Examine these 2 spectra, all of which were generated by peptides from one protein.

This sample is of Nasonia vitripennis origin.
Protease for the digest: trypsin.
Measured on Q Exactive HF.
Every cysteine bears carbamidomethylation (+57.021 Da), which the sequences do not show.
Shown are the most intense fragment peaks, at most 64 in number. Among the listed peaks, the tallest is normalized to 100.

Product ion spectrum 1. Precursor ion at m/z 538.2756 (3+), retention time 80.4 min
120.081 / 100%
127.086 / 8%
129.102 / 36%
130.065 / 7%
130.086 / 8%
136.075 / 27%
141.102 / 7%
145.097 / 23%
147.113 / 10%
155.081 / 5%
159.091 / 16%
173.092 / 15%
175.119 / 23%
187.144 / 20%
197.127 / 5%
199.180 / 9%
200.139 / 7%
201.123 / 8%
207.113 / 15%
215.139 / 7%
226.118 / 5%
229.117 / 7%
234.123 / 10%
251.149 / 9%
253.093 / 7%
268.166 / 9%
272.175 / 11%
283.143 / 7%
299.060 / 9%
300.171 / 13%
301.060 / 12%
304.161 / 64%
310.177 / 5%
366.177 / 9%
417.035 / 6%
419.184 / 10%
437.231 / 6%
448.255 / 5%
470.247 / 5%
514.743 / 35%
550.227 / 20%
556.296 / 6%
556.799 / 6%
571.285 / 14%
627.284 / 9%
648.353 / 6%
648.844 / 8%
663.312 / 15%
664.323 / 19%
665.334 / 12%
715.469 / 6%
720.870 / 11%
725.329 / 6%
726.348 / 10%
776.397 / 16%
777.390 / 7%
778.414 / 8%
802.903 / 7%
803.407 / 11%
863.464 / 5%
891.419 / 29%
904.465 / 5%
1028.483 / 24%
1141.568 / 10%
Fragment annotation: a2 at 145.10, b2-H2O at 155.08, imm. W at 159.09, b2 at 173.09, y1 at 175.12, int. TL-CO at 187.14, int. TL-H2O at 197.13, int. DL-CO at 201.12, int. TL at 215.14, int. DL at 229.12, int. LH at 251.15, int. HD at 253.09, b3-H2O at 268.17, int. LW-CO at 272.18, int. LW at 300.17, y2 at 304.16, int. LHD at 366.18, y3 at 419.18, int. WLH at 437.23, y8^2 at 514.74, y4 at 550.23, y9^2 at 571.29, y5 at 663.31, y10^2 at 664.32, y11^2 at 720.87, y6 at 776.40, y7 at 891.42, y8 at 1028.48, y9 at 1141.57
Peptide matches:
- ATLWLHDLLMDER [high, 99%]

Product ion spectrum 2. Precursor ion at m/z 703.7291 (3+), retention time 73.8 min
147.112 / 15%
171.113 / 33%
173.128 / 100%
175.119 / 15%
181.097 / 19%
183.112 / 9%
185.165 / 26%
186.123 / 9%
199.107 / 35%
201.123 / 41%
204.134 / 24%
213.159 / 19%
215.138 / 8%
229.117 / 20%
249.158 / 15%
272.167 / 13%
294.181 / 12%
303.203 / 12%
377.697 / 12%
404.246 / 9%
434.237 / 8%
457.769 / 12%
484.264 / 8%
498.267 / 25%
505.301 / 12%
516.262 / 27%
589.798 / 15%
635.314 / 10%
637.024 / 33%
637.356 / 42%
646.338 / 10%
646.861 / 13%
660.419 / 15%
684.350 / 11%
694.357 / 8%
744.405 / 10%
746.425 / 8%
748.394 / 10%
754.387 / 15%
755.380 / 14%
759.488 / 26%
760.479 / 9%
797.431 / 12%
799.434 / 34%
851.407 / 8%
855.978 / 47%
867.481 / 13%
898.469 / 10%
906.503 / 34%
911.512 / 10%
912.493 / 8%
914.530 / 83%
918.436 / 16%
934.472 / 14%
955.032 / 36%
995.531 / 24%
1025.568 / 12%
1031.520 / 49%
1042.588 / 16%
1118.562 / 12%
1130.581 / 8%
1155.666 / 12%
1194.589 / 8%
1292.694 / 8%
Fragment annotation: y1 at 147.11, int. LG at 171.11, a2 at 173.13, int. PT-H2O at 181.10, b2-H2O at 183.11, y2-H2O at 186.12, int. PT at 199.11, b2 at 201.12, y2 at 204.13, int. TL at 215.14, y3 at 303.20, y4 at 404.25, y9^2 at 457.77, y5 at 505.30, y18^3 at 637.02, y18^3+i at 637.36, b12^2 at 646.86, y15^2 at 799.43, y16^2 at 855.98, y17^2 at 906.50, y9 at 914.53, y18^2 at 955.03, y10-NH3 at 1025.57, y10 at 1042.59, y11 at 1155.67, b12 at 1292.69
Peptide matches:
- SIPTLGFTHLQPAQLTTVGK [high, 99%]

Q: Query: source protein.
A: Adenylosuccinate lyase (100124133, A0A7M7LMV5).

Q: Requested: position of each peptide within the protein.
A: SIPTLGFTHLQPAQLTTVGK (148-167), ATLWLHDLLMDER (169-181).

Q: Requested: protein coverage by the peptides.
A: Residues covered: 33; residues in the protein: 481; coverage: 7%.